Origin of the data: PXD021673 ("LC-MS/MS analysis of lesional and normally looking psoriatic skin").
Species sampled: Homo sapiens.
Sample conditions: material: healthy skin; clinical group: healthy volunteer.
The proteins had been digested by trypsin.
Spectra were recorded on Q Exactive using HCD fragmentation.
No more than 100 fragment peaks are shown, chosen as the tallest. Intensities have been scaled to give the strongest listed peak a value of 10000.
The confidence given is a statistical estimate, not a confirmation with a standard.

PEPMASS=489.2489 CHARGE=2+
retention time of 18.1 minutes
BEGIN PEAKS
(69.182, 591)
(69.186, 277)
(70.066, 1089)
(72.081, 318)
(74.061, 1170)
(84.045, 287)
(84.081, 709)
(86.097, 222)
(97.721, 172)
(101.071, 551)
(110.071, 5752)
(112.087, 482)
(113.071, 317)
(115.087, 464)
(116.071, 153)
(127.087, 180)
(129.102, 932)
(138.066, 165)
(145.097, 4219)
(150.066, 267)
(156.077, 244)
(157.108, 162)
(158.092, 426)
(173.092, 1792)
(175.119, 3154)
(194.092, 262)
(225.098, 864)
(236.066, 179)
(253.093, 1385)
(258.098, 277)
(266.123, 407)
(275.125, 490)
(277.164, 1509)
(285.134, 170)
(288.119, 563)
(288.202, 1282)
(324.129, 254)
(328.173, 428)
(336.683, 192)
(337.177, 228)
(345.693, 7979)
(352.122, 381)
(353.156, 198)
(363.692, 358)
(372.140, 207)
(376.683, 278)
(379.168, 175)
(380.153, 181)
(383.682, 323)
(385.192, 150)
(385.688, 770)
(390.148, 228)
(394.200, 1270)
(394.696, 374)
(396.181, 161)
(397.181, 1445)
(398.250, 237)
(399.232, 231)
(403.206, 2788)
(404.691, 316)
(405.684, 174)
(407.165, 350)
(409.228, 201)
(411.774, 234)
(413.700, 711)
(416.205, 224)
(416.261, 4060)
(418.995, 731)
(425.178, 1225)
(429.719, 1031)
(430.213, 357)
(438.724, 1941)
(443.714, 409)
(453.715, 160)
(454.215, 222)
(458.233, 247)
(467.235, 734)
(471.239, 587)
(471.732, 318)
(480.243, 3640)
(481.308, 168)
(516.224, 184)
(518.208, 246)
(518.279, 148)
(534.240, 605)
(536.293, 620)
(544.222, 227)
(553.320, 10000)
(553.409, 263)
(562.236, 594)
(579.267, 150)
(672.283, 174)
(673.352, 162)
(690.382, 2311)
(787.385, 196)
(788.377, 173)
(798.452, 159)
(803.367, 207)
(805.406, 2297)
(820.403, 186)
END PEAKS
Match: TADHHQLR (confidence 0.99)
Mods: none
Calculated monoisotopic mass: 976.4839 Da
Intensity explained: 80%
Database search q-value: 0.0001
Protein match: Plakophilin-3 (PKP3, Q9Y446)
Taxon: Homo sapiens
Marked peaks: {"175.119": "y1", "288.202": "y2", "416.261": "y3", "553.320": "y4", "277.164": "y4++", "690.382": "y5", "345.693": "y5++", "805.406": "y6", "403.206": "y6++", "438.724": "y7++", "173.092": "b2", "288.119": "b3", "425.178": "b4", "562.236": "b5", "157.108": "y1-H2O", "158.092": "y1-NH3", "398.250": "y3-H2O", "399.232": "y3-NH3", "536.293": "y4-NH3", "673.352": "y5-NH3", "337.177": "y5-NH3++", "788.377": "y6-NH3", "394.200": "y6-H2O++", "394.696": "y6-NH3++", "429.719": "y7-H2O++", "430.213": "y7-NH3++", "407.165": "b4-H2O", "544.222": "b5-H2O", "672.283": "b6-H2O", "74.061": "a1", "145.097": "a2", "397.181": "a4", "534.240": "a5", "480.243": "p-H2O++", "225.098": "DH-CO internal", "253.093": "DH internal", "266.123": "HQ internal", "275.125": "HH internal", "324.129": "ADH internal", "390.148": "DHH internal", "518.208": "DHHQ internal", "84.045": "Imm-Q-NH3", "86.097": "Imm-L/I", "101.071": "Imm-Q", "110.071": "Imm-H", "112.087": "Imm-R-NH3"}